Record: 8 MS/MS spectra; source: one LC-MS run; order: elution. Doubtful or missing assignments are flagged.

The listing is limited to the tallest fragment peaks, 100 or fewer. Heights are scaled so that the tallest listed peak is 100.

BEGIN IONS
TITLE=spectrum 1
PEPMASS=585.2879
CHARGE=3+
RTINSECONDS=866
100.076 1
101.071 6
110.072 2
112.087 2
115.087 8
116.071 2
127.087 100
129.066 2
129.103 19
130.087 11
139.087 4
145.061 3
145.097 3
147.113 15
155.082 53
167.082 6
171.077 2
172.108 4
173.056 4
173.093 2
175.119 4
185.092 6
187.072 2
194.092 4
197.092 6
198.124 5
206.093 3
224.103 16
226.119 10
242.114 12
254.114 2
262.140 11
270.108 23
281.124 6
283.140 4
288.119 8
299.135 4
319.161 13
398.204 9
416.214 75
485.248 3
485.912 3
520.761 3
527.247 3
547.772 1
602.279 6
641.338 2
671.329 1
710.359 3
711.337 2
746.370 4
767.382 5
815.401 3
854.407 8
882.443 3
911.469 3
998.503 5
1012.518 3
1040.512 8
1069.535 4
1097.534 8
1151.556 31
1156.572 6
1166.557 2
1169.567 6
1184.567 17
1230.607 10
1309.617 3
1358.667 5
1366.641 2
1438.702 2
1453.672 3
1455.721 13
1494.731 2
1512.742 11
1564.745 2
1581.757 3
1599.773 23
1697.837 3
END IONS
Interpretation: no peptide assigned

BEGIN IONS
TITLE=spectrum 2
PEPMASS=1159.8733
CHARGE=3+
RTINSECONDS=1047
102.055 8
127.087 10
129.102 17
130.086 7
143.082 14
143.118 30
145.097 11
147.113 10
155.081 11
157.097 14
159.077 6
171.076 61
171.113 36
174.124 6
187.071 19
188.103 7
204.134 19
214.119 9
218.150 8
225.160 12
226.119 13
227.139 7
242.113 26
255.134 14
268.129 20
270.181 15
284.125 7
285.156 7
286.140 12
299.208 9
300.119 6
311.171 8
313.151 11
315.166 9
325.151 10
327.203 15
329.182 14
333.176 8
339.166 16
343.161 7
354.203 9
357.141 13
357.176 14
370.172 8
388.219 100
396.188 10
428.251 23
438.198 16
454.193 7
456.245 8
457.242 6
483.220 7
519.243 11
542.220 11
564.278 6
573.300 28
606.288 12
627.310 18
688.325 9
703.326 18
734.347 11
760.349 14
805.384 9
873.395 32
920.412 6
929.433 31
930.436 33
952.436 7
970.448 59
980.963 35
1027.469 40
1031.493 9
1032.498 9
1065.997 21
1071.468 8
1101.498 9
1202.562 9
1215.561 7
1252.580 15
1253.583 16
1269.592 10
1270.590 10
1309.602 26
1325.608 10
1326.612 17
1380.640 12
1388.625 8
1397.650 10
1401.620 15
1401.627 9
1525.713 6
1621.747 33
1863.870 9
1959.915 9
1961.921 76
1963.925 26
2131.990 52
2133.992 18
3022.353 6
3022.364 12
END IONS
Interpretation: unassigned

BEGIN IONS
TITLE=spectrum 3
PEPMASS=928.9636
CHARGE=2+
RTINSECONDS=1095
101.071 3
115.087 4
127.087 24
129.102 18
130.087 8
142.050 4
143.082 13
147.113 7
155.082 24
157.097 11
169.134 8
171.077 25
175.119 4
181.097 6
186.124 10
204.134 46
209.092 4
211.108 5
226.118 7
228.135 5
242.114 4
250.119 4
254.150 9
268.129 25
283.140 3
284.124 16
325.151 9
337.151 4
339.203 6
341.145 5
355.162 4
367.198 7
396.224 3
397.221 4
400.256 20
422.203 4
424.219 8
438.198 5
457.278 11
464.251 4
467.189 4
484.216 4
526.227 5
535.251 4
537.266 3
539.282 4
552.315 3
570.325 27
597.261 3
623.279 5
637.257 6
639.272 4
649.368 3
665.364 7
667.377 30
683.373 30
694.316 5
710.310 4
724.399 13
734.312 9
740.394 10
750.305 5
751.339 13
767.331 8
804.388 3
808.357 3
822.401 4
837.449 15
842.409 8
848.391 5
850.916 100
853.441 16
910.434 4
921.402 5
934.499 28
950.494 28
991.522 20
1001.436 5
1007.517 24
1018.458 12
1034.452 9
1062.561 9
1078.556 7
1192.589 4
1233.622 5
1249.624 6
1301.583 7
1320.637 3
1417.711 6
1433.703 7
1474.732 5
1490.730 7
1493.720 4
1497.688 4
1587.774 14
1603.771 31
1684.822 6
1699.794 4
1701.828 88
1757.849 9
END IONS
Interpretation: VGPP[Oxidation]GP[Oxidation]SGNAGPP[Oxidation]GPP[Oxidation]GPVGK
Confidence: 0.65
Not ruled out: none in contention
What each peak is:
int GP-CO: 127.09
a(2): 129.10
y(1)-NH3: 130.09
int P[Oxidation]G-CO: 143.08
y(1): 147.11
int GP: 155.08
b(2): 157.10
int P[Oxidation]G: 171.08
y(2)-H2O: 186.12
y(2): 204.13
int PP[Oxidation]: 211.11
int AGP: 226.12
b(3): 254.15
int GPP[Oxidation]: 268.13
int P[Oxidation]GP[Oxidation]: 284.12
int GPP[Oxidation]G: 325.15
a(4): 339.20
b(4): 367.20
a(5): 396.22
y(4): 400.26
b(5): 424.22
int P[Oxidation]GPP[Oxidation]G: 438.20
y(5): 457.28
int PP[Oxidation]GPV: 464.25
int PP[Oxidation]GPP[Oxidation]G: 535.25
b(6): 537.27
y(6): 570.33
y(7): 667.38
y(8): 724.40
y(9): 837.45
y(19)-NH3++: 842.41
b(10)-H2O: 848.39
y(19)++: 850.92
y(10): 934.50
y(11): 991.52
y(12): 1062.56
y(14): 1233.62
y(16): 1433.70
y(17): 1490.73
y(18): 1603.77
y(20): 1757.85

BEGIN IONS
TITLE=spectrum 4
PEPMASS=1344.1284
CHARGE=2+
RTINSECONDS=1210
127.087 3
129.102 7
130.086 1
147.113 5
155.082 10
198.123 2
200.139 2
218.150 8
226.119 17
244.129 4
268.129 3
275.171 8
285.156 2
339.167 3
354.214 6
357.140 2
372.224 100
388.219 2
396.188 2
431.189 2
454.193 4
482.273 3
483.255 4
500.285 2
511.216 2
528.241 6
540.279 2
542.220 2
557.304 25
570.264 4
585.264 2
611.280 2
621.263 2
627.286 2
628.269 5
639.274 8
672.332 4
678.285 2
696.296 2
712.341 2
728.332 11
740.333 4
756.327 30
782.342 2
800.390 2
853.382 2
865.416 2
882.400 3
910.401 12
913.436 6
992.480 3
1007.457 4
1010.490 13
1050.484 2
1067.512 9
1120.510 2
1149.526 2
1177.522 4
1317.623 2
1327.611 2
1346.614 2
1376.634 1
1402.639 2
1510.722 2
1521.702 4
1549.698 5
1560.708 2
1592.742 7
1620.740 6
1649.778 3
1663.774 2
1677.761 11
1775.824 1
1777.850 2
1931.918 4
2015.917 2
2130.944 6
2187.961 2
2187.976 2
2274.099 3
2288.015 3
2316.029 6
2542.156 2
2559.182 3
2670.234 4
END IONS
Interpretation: GAP[Oxidation]GDRGEPGPP[Oxidation]GPAGFAGPP[Oxidation]GADGQPGAK
Confidence: 0.65
Not ruled out: none in contention
What each peak is:
int PG-CO: 127.09
y(1)-H2O: 129.10
y(1)-NH3: 130.09
y(1): 147.11
int PG: 155.08
int QP-CO: 198.12
y(2)-H2O: 200.14
y(2): 218.15
int QP: 226.12
int GPP[Oxidation]: 268.13
y(3): 275.17
int P[Oxidation]GPA: 339.17
y(4)-H2O: 354.21
int AP[Oxidation]GD: 357.14
y(4): 372.22
int P[Oxidation]GPAG: 396.19
int PP[Oxidation]GAD: 454.19
y(5)-NH3: 483.26
y(5): 500.29
int PP[Oxidation]GADG: 511.22
y(6)-NH3: 540.28
int P[Oxidation]GADGQ: 542.22
y(6): 557.30
b(6): 570.26
b(7): 627.29
int P[Oxidation]GDRGE: 628.27
y(7): 672.33
a(8): 728.33
b(8): 756.33
y(9): 800.39
b(9): 853.38
b(10): 910.40
y(10): 913.44
y(11)-H2O: 992.48
b(11): 1007.46
y(11): 1010.49
y(12)-NH3: 1050.48
y(12): 1067.51
b(12): 1120.51
a(13): 1149.53
b(13): 1177.52
b(15)-H2O: 1327.61
b(16): 1402.64
y(17): 1510.72
a(17): 1521.70
b(17): 1549.70
a(18): 1592.74
b(18): 1620.74
y(19)-NH3: 1663.77
b(19): 1677.76
y(20): 1777.85
y(22): 1931.92
b(23): 2015.92
b(24): 2130.94
b(25): 2187.98
y(25): 2274.10
b(26): 2316.03
y(28)-NH3: 2542.16
y(28): 2559.18

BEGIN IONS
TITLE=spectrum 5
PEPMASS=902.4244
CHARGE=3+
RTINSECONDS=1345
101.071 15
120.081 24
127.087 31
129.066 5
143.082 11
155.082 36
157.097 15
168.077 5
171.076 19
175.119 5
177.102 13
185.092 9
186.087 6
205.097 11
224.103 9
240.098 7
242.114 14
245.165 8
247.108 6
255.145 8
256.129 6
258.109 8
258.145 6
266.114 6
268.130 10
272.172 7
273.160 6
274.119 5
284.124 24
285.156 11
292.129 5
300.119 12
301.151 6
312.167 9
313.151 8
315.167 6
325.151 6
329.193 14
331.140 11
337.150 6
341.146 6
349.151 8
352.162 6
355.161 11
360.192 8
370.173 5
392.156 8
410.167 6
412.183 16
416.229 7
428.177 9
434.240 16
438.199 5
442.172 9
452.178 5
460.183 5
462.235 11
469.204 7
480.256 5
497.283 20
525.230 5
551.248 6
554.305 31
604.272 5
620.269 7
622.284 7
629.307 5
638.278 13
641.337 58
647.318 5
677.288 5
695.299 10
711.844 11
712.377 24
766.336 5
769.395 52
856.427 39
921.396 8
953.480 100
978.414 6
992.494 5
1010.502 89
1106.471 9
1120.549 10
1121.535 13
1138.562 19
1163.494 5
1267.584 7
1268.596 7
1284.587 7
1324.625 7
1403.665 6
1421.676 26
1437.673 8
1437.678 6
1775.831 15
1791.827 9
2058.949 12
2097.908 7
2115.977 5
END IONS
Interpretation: GFSGLQGPP[Oxidation]GPP[Oxidation]GSP[Oxidation]GEQGPSGASGPAGPR
Confidence: 0.35
Not ruled out: GFSGLQGPP[Oxidation]GP[Oxidation]P[Oxidation]GSPGEQGPSGASGPAGPR - 0.15; GFSGLQGP[Oxidation]P[Oxidation]GPP[Oxidation]GSPGEQGPSGASGPAGPR - 0.15
The site of the modification is ambiguous.
What each peak is, taking the likeliest candidate:
imm. Q: 101.07
imm. F: 120.08
int GP-CO: 127.09
int GA: 129.07
int P[Oxidation]G-CO: 143.08
int GP: 155.08
int PS-CO: 157.10
int P[Oxidation]G: 171.08
y(1): 175.12
a(2): 177.10
int PS: 185.09
int QG: 186.09
b(2): 205.10
int GPS-H2O: 224.10
int EQ-H2O: 240.10
int GPS: 242.11
y(2)-NH3: 255.15
int EQ: 258.11
int SGL: 258.15
int GPP[Oxidation]: 268.13
y(2): 272.17
b(3)-H2O: 274.12
b(3): 292.13
int P[Oxidation]GE: 300.12
y(3)-NH3: 312.17
int PSGA: 313.15
int GPP[Oxidation]G: 325.15
y(3): 329.19
b(4)-H2O: 331.14
b(4): 349.15
int PP[Oxidation]GS: 355.16
int QGPS: 370.17
int EQGP: 412.18
int P[Oxidation]GEQ: 428.18
a(5): 434.24
int P[Oxidation]GPP[Oxidation]G: 438.20
b(5): 462.24
y(5)-NH3: 480.26
y(5): 497.28
int P[Oxidation]GPP[Oxidation]GS: 525.23
y(6): 554.31
b(7)-H2O: 629.31
y(7): 641.34
b(7): 647.32
y(8): 712.38
y(9): 769.40
y(10): 856.43
y(11): 953.48
y(12)-H2O: 992.49
y(12): 1010.50
y(13)-H2O: 1120.55
y(13)-NH3: 1121.54
y(13): 1138.56
b(14): 1268.60
y(15): 1324.63
y(16): 1437.67
y(20): 1791.83
y(23): 2058.95
y(24): 2115.98

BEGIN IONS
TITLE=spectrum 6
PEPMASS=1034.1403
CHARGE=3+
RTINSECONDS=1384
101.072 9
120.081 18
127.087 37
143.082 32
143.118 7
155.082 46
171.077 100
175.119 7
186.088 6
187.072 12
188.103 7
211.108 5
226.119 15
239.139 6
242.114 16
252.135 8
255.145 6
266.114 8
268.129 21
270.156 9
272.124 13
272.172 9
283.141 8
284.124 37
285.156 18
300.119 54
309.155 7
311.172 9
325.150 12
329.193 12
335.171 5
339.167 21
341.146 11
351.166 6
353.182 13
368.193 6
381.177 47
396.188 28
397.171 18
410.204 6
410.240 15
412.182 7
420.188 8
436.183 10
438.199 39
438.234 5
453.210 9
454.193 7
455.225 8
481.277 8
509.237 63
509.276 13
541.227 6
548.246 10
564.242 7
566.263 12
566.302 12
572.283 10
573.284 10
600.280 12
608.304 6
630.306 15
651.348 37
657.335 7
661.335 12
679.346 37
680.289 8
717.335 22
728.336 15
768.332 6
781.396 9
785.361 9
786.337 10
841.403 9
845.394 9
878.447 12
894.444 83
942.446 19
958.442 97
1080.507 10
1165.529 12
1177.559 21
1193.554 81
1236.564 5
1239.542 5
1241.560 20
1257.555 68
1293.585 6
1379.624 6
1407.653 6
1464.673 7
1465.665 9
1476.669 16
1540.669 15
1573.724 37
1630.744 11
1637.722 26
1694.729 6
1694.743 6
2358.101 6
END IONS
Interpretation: GLP[Oxidation]GPP[Oxidation]GAP[Oxidation]GPQGFQGPPGEP[Oxidation]GEP[Oxidation]GASGP[Oxidation]MGPR
Confidence: 0.65
Not ruled out: none in contention
What each peak is:
imm. Q: 101.07
imm. F: 120.08
a(2): 143.12
y(1): 175.12
int P[Oxidation]GA: 242.11
int GPP: 252.14
y(2)-NH3: 255.15
int PGE-H2O: 266.11
int P[Oxidation]GP: 268.13
y(2): 272.17
int GPQ: 283.14
int PGE: 284.12
int GEP[Oxidation]: 300.12
int GPPG: 309.16
int GPP[Oxidation]G: 325.15
y(3): 329.19
int PP[Oxidation]GA: 339.17
int P[Oxidation]GPP[Oxidation]: 381.18
int P[Oxidation]GPQ: 396.19
int PGEP[Oxidation]: 397.17
a(5): 410.24
int P[Oxidation]GAP[Oxidation]G: 412.18
int P[Oxidation]GPP[Oxidation]G: 438.20
b(5): 438.23
int P[Oxidation]GPQG: 453.21
int PGEP[Oxidation]G: 454.19
int P[Oxidation]GPP[Oxidation]GA: 509.24
int P[Oxidation]GEP[Oxidation]GA: 541.23
y(12)-NH3++: 564.24
y(5): 573.28
int P[Oxidation]GPQGF: 600.28
b(7): 608.30
y(6): 630.31
a(8): 651.35
b(8)-H2O: 661.34
b(8): 679.35
y(7): 717.34
y(9): 845.39
y(10): 958.44
y(13)-H2O: 1239.54
y(13): 1257.56
y(31)++: 1465.67
y(16): 1540.67
y(17): 1637.72
y(18): 1694.74

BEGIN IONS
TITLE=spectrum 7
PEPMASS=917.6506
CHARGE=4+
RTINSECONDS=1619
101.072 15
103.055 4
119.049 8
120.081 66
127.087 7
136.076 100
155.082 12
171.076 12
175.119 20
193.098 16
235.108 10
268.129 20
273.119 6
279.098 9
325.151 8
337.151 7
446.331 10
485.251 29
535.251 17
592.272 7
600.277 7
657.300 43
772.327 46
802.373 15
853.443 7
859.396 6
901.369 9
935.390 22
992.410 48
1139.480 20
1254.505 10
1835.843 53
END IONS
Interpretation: no reliable match

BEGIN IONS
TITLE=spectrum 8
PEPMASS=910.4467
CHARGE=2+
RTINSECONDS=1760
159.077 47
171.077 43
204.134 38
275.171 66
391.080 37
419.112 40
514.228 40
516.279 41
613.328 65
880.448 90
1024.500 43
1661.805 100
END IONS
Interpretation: TGP[Oxidation]P[Oxidation]GPSGISGPP[Oxidation]GPP[Oxidation]GAAGK
Confidence: 0.15
Not ruled out: TGPP[Oxidation]GP[Oxidation]SGISGPP[Oxidation]GPP[Oxidation]GAAGK - 0.15
The site of the modification is ambiguous.
What each peak is, taking the likeliest candidate:
b(2): 159.08
int GP[Oxidation]: 171.08
y(2): 204.13
y(3): 275.17
y(6): 516.28
y(7): 613.33
y(10): 880.45
y(12): 1024.50
y(19): 1661.81

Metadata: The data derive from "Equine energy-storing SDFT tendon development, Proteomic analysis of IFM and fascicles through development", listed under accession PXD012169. Origin (species): Equus caballus. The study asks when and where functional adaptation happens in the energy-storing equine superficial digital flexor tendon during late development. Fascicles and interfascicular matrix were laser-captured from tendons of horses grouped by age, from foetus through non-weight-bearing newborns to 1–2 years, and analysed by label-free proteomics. Laser capture microdissection of frozen SDFT sections; RapiGest solubilisation, trypsin digestion; UltiMate 3000 nanoLC on a 1 h gradient coupled to Q Exactive; label-free quantification in PEAKS. Recorded for this sample: material: superficial digital flexor tendon fascicles. Proteins were proteolysed with trypsin. Instrument for these spectra: Q Exactive.